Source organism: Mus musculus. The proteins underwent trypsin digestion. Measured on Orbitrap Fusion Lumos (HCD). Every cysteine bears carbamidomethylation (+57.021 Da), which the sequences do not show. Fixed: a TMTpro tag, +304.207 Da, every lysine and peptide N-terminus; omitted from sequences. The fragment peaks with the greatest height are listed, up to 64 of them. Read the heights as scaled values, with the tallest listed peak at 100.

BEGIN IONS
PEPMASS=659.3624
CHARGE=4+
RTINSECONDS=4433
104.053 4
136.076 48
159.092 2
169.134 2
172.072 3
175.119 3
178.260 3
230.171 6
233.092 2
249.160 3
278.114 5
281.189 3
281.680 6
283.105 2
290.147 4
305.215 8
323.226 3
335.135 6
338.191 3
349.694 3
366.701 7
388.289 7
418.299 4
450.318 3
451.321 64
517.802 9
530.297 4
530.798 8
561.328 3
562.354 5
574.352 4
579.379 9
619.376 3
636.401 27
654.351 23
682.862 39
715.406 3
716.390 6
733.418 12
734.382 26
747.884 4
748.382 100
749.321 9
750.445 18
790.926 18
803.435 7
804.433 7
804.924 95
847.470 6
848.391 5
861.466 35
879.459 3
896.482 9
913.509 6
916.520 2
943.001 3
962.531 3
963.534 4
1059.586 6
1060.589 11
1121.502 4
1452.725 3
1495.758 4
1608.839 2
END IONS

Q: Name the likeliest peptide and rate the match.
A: ITFRPDSADGMLLYNGQK
Conf.: 99%

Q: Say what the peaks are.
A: 451.321 = y1, 579.379 = y2, 636.401 = y3, 750.445 = y4, 913.509 = y5, 418.299 = b1, 517.802 = b6++, 654.351 = b9++, 682.862 = b10++, 1495.758 = b11, 748.382 = b11++, 1608.839 = b12, 804.924 = b12++, 861.466 = b13++, 943.001 = b14++, 562.354 = y2-NH3, 281.680 = y2-NH3++, 619.376 = y3-NH3, 733.418 = y4-NH3, 896.482 = y5-NH3, 172.072 = internal-NG, 278.114 = internal-YN, 335.135 = internal-YNG, 104.053 = imm(M), 136.076 = imm(Y), 305.215 = whole tag

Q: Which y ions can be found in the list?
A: y1, y2, y3, y4 and y5.

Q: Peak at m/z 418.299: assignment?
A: The ion at m/z 418.299 is b1, corresponding to the first residue (I), charge 1+.

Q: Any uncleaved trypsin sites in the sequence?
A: Count: 0.